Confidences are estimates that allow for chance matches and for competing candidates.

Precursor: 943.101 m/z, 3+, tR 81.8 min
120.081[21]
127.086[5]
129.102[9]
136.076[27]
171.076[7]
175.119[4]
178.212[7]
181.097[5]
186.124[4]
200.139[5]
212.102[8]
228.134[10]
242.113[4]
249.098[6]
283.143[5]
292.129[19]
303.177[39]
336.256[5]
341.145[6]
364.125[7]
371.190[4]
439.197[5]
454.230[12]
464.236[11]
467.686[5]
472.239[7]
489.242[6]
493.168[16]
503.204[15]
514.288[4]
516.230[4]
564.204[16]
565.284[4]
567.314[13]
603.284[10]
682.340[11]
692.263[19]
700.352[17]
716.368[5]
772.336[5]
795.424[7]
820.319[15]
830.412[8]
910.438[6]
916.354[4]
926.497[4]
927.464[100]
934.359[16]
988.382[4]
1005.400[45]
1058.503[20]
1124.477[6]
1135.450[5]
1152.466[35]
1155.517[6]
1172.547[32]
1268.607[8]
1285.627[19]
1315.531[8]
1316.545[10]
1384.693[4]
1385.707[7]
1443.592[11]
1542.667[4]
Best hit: (pyro)-QHDEAQQNAFYQVLNMPNLNADQR - very strong, 99%
Monoisotopic mass: 2826.2780 Da
Intensity explained: 80%
Species: Staphylococcus aureus
Neutral mass: 2826.281 Da
Fragment ions: 120.081 [imm(F)] | 136.076 [imm(Y)] | 175.119 [y1] | 200.139 [int. QV-CO] | 212.102 [int. PN] | 228.134 [int. QV] | 249.098 [b2] | 292.129 [int. YQ] | 303.177 [y2] | 364.125 [b3] | 439.197 [int. FYQ] | 464.236 [y8++] | 467.686 [b8++] | 489.242 [y4] | 493.168 [b4] | 503.204 [b9++] | 564.204 [b5] | 603.284 [y5] | 692.263 [b6] | 716.368 [y6] | 820.319 [b7] | 830.412 [y7] | 910.438 [y8-NH3] | 916.354 [b8-H2O] | 927.464 [y8] | 934.359 [b8] | 988.382 [b9-NH3] | 1005.400 [b9] | 1058.503 [y9] | 1124.477 [a10] | 1135.450 [b10-NH3] | 1152.466 [b10] | 1155.517 [y10-NH3] | 1172.547 [y10] | 1268.607 [y11-NH3] | 1285.627 [y11] | 1315.531 [b11] | 1316.545 [b11 iso1] | 1384.693 [y12] | 1443.592 [b12] | 1542.667 [b13]

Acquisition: Species: Homo sapiens. Conditions of this sample: extract: HLA-I bound peptides (immunoprecipitation). Undigested sample; no protease applied. Spectra were recorded on Orbitrap Fusion Lumos using HCD fragmentation.